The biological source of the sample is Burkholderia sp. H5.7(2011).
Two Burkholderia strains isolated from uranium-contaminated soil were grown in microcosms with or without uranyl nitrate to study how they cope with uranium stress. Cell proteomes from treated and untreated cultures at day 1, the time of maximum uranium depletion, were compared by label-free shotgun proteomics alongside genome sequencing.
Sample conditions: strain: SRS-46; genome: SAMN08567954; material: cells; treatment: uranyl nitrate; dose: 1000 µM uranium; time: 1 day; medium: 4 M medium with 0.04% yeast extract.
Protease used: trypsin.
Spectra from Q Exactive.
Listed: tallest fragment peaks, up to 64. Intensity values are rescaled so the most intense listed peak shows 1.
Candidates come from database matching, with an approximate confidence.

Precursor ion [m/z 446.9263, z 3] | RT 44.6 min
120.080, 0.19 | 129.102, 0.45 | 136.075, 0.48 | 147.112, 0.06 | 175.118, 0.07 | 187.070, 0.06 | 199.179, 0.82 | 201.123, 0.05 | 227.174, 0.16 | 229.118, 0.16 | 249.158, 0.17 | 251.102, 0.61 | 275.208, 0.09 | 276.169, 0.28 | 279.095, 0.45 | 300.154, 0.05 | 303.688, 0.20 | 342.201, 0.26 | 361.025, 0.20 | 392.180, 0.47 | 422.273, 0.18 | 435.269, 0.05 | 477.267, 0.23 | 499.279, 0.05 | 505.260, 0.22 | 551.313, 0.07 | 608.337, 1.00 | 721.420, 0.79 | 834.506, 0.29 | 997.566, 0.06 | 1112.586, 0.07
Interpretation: IIDYIIGEFKK
P(correct): 50%
Also possible: IIDYLIGEFKK, probability 50%
I/L variants: identical fragment masses.
Observed mass: 1337.757 Da
Matched peaks (top candidate):
- imm F, 120.080
- y1-H2O, 129.102
- imm Y, 136.075
- y1, 147.112
- int GE, 187.070
- a2, 199.179
- int ID-CO, 201.123
- b2, 227.174
- int ID, 229.118
- int DY-CO, 251.102
- y2, 275.208
- int FK, 276.169
- int DY, 279.095
- int IGE, 300.154
- b3, 342.201
- int IDY, 392.180
- y3, 422.273
- a4, 477.267
- b4, 505.260
- y4, 551.313
- y5, 608.337
- y6, 721.420
- y7, 834.506
- y8, 997.566
- y9, 1112.586